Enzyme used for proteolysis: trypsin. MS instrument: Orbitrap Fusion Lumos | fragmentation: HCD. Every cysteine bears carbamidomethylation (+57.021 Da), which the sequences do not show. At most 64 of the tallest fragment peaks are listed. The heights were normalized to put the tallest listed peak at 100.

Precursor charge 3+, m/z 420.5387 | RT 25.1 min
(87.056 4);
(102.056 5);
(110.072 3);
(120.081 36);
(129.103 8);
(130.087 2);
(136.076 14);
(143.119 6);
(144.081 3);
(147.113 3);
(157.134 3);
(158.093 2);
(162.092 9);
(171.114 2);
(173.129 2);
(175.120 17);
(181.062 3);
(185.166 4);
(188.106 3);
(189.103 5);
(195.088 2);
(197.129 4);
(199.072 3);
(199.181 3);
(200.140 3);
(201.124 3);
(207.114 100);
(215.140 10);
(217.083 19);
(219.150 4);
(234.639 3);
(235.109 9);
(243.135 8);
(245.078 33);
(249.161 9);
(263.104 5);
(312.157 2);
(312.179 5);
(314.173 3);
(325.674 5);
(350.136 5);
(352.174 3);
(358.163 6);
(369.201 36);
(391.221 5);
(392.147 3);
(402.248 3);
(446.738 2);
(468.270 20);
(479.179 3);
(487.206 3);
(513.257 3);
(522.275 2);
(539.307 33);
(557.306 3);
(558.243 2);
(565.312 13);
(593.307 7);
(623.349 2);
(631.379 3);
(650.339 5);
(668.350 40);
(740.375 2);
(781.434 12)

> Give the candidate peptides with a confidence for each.
SFDEIEAVGHR
Conf.: 99%
Runners-up: none in contention

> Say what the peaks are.
175.120: y1, 312.179: y2, 369.201: y3, 468.270: y4, 234.639: y4(2+), 539.307: y5, 668.350: y6, 781.434: y7, 391.221: y7(2+), 513.257: y9(2+), 235.109: b2, 350.136: b3, 479.179: b4, 158.093: y1-17, 352.174: y3-17, 522.275: y5-17, 650.339: y6-18, 325.674: y6-18(2+), 446.738: y8-18(2+), 207.114: a2, 143.119: internal-AV-28, 171.114: internal-AV, 195.088: internal-GH, 215.140: internal-EI-28, 217.083: internal-DE-28, 243.135: internal-EI, 245.078: internal-DE, 263.104: internal-FD, 314.173: internal-IEA, 358.163: internal-DEI, 392.147: internal-FDE, 487.206: internal-DEIE, 102.056: imm. E, 110.072: imm. H, 120.081: imm. F

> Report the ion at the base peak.
m/z 207.114: a2, the first 2 residues (SF), charge 1+, minus CO.

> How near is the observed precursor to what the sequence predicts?
The theoretical value, m/z 420.5387, yields a relative error of 0.0 ppm.

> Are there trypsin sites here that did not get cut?
None.

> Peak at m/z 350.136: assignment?
mz=350.136; ion=b3; description=the first 3 residues (SFD), charge 1+